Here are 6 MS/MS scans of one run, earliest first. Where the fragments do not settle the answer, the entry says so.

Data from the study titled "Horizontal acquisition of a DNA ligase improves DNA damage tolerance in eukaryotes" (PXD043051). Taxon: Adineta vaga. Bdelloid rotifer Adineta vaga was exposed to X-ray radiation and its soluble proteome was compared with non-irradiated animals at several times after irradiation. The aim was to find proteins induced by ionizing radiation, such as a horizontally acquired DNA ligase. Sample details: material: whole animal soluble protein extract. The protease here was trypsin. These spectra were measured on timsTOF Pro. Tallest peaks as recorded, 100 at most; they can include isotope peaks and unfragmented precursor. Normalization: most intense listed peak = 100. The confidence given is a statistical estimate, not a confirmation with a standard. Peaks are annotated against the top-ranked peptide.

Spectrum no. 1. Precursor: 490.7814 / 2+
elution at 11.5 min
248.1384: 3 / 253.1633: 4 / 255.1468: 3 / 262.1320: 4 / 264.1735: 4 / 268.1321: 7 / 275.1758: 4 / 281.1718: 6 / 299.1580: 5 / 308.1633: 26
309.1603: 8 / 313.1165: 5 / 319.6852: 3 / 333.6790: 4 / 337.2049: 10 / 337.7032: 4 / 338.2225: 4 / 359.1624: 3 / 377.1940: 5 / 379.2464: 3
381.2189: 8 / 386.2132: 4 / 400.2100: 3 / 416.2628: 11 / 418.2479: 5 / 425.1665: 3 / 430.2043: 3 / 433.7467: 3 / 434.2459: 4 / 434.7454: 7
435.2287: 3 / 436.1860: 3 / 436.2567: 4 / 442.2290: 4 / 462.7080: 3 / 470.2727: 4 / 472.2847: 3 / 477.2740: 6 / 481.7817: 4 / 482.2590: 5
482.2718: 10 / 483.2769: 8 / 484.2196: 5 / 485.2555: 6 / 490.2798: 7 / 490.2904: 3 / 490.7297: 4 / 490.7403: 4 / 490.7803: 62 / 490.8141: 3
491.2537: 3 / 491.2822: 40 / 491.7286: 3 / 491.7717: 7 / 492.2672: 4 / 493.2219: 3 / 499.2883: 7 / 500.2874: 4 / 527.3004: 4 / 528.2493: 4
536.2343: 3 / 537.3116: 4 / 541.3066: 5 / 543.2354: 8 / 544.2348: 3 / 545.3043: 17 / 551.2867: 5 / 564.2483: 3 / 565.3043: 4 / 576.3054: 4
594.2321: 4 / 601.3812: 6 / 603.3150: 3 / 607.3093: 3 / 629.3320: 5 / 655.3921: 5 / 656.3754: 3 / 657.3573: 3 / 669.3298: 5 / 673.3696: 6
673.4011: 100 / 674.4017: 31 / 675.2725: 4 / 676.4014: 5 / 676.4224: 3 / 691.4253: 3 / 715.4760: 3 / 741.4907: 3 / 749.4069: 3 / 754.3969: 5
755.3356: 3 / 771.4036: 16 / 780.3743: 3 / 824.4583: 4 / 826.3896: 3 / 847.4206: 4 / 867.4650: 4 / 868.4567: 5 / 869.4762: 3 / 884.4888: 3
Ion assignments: 416.26: y3 +QIR | 545.30: y4 +E | 673.40: y5 +K | 337.20: y5(2+) | 867.47: y7 +PD(-h2o) | 434.25: y7(2+) | 308.16: b3 +LPD(-h2o) | 436.26: b4 +K | 565.30: b5 +E | 527.30: y4-18 | 655.39: y5-18 | 656.38: y5-17 | 377.19: y6-17(2+) | 418.25: b4-18 | 481.78: precursor-18(2+) | 482.27: precursor-17(2+) | 490.78: precursor(2+) | 499.29: internal KEQI | 337.70: y5(2+) 13C | 491.28: precursor(2+) 13C | 500.29: internal KEQI 13C | 674.40: y5 13C
Possible peptides:
1. LPD(-h2o)KEQIR (55%)

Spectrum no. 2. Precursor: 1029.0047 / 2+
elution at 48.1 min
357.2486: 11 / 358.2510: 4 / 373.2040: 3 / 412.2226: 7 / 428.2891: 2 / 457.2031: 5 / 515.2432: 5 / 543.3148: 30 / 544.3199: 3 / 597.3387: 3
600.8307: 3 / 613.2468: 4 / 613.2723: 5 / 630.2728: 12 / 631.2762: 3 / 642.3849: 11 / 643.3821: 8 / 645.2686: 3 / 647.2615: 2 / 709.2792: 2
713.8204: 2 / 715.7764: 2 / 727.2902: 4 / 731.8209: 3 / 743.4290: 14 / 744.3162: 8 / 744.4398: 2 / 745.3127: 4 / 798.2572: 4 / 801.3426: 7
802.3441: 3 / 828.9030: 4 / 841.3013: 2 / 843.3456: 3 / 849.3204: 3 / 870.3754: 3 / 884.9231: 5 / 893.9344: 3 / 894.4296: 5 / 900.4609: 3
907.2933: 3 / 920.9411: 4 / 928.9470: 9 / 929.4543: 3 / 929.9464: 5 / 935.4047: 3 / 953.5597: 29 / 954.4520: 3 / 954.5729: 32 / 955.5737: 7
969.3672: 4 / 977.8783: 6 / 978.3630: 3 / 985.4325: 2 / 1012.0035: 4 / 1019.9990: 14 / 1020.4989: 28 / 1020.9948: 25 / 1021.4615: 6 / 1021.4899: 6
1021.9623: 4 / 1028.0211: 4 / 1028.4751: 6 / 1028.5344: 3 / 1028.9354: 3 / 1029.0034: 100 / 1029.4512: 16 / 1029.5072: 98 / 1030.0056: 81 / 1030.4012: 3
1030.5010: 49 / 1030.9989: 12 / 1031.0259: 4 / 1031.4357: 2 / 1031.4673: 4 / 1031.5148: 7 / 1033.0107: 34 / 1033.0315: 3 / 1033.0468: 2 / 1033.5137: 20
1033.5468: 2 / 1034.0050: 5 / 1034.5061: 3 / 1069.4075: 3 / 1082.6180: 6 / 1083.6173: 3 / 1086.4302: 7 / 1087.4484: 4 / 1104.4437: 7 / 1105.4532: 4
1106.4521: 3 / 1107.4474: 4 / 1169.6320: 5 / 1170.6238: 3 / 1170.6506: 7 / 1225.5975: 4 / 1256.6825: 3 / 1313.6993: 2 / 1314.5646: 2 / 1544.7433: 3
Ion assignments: 357.25: y3 +PIK | 428.29: y4 +A | 543.31: y5 +D | 642.38: y6 +V | 743.43: y7 +T | 953.56: y9 +PL | 1082.62: y10 +E | 1169.63: y11 +S | 1256.68: y12 +S | 1313.70: y13 +G | 828.90: y16(2+) +NDN | 928.95: y18(2+) +AE | 515.24: b5 | 630.27: b6 +D | 744.32: b7 +N | 801.34: b8 +G | 1104.44: b11 +SSE | 1314.56: b13 +PL | 884.92: y17-17(2+) | 613.25: b6-17 | 727.29: b7-17 | 870.38: b9-18 | 1086.43: b11-18 | 1020.00: precursor-18(2+) | 1020.50: precursor-17(2+) | 1029.00: precursor(2+) | 358.25: y3 13C | 544.32: y5 13C | 631.28: b6 13C | 643.38: y6 13C | 745.31: b7 13C | 802.34: b8 13C | 929.45: y18(2+) 13C | 1020.99: precursor-17(2+) 13C | 1021.49: precursor-17(2+) 13C2 | 1029.51: precursor(2+) 13C | 1030.01: precursor(2+) 13C2 | 1030.50: precursor(2+) 13C3 | 1083.62: y10 13C | 1105.45: b11 13C | 1106.45: b11 13C2 | 1107.45: b11 13C3
Possible peptides:
1. VTAENDNGSSEPLTVDAPIK (75%)

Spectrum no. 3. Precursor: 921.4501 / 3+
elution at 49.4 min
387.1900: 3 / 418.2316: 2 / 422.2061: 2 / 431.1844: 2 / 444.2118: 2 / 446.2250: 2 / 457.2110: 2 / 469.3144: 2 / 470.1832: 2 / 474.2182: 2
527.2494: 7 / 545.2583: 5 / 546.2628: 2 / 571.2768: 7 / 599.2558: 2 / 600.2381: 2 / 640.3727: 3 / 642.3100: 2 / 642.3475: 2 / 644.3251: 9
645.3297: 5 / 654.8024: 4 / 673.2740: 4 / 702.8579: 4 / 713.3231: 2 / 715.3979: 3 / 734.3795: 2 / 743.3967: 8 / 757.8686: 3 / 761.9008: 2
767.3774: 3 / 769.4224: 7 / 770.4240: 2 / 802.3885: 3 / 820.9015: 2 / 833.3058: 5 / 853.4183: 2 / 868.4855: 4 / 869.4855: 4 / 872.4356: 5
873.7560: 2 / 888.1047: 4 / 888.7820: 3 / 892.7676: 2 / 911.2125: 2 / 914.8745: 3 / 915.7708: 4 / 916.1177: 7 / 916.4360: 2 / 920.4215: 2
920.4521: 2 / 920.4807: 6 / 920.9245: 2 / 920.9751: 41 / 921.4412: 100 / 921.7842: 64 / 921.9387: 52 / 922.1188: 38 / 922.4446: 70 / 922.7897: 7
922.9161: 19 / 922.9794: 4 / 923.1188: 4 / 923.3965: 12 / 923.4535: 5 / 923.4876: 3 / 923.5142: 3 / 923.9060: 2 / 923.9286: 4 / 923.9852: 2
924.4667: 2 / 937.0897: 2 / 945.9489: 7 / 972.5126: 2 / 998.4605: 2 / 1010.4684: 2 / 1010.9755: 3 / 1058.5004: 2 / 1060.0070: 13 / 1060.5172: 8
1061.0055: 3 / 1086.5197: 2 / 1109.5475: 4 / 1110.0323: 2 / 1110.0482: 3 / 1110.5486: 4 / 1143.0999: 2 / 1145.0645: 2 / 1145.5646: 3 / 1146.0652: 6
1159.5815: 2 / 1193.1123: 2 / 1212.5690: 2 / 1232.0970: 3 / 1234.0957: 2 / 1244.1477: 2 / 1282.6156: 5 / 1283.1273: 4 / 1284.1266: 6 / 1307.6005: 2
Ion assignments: none
Possible peptides: no peptide assigned

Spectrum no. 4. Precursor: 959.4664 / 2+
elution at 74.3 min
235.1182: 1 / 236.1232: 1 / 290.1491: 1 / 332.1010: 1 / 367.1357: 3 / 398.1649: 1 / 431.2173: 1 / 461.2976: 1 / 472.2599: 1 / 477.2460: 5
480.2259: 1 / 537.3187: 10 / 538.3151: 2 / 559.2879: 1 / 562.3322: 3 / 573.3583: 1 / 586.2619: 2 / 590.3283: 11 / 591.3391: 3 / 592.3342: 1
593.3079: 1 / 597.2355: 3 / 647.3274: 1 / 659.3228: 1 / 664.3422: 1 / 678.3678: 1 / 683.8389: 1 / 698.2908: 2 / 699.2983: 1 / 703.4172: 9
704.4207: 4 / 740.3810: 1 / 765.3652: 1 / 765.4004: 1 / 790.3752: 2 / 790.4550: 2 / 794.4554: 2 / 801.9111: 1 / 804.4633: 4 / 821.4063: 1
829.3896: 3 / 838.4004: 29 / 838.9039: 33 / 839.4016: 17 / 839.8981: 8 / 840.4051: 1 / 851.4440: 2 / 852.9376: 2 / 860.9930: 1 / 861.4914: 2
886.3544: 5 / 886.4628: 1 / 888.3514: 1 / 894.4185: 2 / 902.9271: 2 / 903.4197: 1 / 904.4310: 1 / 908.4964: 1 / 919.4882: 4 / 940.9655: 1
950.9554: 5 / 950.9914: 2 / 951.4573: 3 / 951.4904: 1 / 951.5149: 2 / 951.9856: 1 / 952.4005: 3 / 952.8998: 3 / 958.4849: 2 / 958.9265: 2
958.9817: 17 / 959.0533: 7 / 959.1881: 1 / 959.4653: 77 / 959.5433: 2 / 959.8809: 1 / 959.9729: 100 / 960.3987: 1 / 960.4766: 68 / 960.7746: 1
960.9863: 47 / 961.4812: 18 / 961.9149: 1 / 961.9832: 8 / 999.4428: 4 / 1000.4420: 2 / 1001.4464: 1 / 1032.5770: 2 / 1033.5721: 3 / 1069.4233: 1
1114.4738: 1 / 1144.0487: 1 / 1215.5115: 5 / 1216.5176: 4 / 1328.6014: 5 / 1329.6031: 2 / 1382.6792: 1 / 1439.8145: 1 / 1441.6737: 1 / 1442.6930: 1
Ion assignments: 290.15: y2 +DR | 597.24: y4 +C(cam)F | 698.29: y5 +T | 886.35: y7 +GM | 999.44: y8 +L | 1114.47: y9 +D | 1215.51: y10 +T | 1328.60: y11 +L | 1441.67: y12 +L | 838.40: y14(2+) +PH | 902.93: y15(2+) +E | 477.25: b4 | 590.33: b5 +L | 703.42: b6 +L | 804.46: b7 +T | 919.49: b8 +D | 1032.58: b9 +L | 829.39: y14-18(2+) | 894.42: y15-17(2+) | 562.33: a5 | 950.96: precursor-17(2+) | 959.47: precursor(2+) | 235.12: internal PH | 699.30: y5 13C | 704.42: b6 13C | 838.90: y14(2+) 13C | 839.40: y14(2+) 13C2 | 839.90: y14(2+) 13C3 | 951.46: precursor-17(2+) 13C | 959.97: precursor(2+) 13C | 960.48: precursor(2+) 13C2 | 960.99: precursor(2+) 13C3 | 1000.44: y8 13C | 1001.45: y8 13C2 | 1033.57: b9 13C | 1216.52: y10 13C | 1329.60: y11 13C
Possible peptides:
1. LEPHLLTDLGMTC(cam)FDR (75%)

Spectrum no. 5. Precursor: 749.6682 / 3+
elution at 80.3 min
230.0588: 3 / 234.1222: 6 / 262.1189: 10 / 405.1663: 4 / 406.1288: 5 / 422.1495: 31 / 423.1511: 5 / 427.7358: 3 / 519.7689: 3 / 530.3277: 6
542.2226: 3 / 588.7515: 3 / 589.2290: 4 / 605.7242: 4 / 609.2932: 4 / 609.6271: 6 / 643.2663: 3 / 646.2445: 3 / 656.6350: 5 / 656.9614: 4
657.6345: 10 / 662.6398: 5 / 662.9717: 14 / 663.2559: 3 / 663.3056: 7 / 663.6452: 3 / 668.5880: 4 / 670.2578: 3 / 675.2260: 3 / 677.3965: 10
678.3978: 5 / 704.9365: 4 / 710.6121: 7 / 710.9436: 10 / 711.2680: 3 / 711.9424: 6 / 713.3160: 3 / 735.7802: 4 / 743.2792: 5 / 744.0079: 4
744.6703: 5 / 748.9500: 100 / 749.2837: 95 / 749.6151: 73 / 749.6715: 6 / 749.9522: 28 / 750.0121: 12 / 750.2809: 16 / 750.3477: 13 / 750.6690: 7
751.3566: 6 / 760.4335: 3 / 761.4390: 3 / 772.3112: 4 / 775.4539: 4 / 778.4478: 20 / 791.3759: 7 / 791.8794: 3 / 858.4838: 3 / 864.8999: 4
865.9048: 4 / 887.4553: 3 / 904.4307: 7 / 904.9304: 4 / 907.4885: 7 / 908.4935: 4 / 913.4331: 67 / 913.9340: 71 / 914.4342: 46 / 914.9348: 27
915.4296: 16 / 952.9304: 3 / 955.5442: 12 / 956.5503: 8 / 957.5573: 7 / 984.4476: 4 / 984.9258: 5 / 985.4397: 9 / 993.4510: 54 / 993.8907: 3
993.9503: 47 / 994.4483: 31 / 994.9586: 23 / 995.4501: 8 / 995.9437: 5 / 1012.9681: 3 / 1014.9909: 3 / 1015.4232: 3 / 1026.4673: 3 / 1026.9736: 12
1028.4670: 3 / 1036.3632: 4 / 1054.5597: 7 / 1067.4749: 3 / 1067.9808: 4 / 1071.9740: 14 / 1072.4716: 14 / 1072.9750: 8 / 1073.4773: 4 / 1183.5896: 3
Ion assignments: 530.33: y4 | 677.40: y5 +F | 778.45: y6 +T | 907.49: y7 +E | 1054.56: y8 +F | 791.38: y12(2+) | 864.90: y13(2+) +F | 913.43: y14(2+) +P | 609.29: y14(3+) | 993.45: y15(2+) +C(cam) | 262.12: b2 +NF | 422.15: b3 +C(cam) | 760.43: y6-18 | 904.43: y14-18(2+) | 984.45: y15-18(2+) | 984.93: y15-17(2+) | 234.12: a2 | 744.01: precursor-17(3+) | 749.67: precursor(3+) | 772.31: internal PFC(cam)HSE(me) | 423.15: b3 13C | 609.63: y14(3+) 13C | 678.40: y5 13C | 750.01: precursor(3+) 13C | 750.35: precursor(3+) 13C2 | 761.44: y6-18 13C | 791.88: y12(2+) 13C | 904.93: y14-18(2+) 13C | 908.49: y7 13C | 913.93: y14(2+) 13C | 914.43: y14(2+) 13C2 | 914.93: y14(2+) 13C3 | 993.95: y15(2+) 13C | 994.45: y15(2+) 13C2 | 994.96: y15(2+) 13C3
Possible peptides:
1. NFC(cam)PFC(cam)HSE(me)FETFEILR (75%)

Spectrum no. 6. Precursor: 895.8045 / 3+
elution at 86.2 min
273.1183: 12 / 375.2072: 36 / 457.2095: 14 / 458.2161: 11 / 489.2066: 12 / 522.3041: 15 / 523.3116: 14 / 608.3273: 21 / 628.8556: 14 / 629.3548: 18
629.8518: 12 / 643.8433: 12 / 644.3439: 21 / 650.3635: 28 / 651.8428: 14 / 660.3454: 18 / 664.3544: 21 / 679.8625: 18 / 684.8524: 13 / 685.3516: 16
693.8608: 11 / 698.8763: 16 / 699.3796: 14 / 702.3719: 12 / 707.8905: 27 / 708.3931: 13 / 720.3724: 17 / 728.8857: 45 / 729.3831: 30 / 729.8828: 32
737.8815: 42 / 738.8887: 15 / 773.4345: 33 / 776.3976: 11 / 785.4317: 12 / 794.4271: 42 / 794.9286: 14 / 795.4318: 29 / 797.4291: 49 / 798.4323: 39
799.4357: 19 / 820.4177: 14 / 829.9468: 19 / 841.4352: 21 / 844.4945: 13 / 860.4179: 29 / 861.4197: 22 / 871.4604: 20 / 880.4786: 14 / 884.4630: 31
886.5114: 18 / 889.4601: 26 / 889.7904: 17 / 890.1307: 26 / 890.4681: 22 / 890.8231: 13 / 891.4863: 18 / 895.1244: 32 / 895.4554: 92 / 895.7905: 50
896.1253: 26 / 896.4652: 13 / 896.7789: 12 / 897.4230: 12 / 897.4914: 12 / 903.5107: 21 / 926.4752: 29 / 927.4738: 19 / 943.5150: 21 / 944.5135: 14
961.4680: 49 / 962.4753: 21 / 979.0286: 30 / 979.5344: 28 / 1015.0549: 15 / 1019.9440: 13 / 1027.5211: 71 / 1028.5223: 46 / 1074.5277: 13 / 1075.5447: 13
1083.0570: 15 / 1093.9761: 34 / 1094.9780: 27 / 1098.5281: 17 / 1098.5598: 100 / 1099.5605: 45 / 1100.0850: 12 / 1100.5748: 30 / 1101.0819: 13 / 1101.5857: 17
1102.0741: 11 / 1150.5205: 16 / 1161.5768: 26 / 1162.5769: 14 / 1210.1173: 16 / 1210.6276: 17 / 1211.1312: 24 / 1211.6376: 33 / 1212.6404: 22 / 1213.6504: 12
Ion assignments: 522.30: y4 | 650.36: y5 +Q | 797.43: y6 +F | 926.48: y7 +E | 1027.52: y8 +T | 1098.56: y9 +A | 651.84: b11(2+) | 702.37: b12(2+) +T | 737.88: b13(2+) +A | 794.43: b14(2+) +L | 829.95: b15(2+) +A | 880.48: b16(2+) +T | 871.46: b7-17 | 693.86: b12-17(2+) | 728.89: b13-18(2+) | 785.43: b14-18(2+) | 729.38: b13-18(2+) 13C | 729.88: b13-18(2+) 13C2 | 794.93: b14(2+) 13C | 798.43: y6 13C | 799.44: y6 13C2 | 927.47: y7 13C | 1028.52: y8 13C | 1099.56: y9 13C
Possible peptides:
1. TRE(me)FNLLNAQTTALATEFQYAIR (20%)
2. TR(me)EFNLLNAQTTALATEFQYAIR (15%)
The fragments leave the site open.